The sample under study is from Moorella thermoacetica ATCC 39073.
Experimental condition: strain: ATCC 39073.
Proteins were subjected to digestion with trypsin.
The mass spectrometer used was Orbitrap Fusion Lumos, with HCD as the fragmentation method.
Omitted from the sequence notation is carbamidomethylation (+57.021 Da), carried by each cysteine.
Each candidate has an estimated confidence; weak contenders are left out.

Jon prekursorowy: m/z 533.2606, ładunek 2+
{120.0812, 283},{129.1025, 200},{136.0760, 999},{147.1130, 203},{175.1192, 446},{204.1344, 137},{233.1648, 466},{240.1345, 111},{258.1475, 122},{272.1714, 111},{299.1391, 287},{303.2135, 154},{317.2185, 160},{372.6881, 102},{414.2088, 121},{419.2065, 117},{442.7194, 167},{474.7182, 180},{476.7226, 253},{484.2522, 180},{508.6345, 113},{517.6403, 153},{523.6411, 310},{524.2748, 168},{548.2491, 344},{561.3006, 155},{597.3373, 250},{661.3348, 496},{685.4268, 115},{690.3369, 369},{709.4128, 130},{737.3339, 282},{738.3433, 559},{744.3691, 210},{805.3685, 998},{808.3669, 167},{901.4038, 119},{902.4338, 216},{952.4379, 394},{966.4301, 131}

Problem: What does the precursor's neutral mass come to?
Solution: Result 1064.507 Da; calc: (m/z − 1.00728) × 2.

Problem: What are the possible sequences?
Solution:
- VGTM[+15.9949]IEM[+15.9949]PR | very likely, 90%

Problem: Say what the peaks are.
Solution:
y1	175.1192
y2	272.1714
y3	419.2065
y4	548.2491
y5	661.3348
y6	808.3669
y8	966.4301
b3	258.1475
y4-CH4SO	484.2522
y5-CH4SO	597.3373
y6-CH4SO	744.3691
y8-CH4SO	902.4338
y8-H2O²⁺	474.7182
b3-H2O	240.1345
a2	129.1025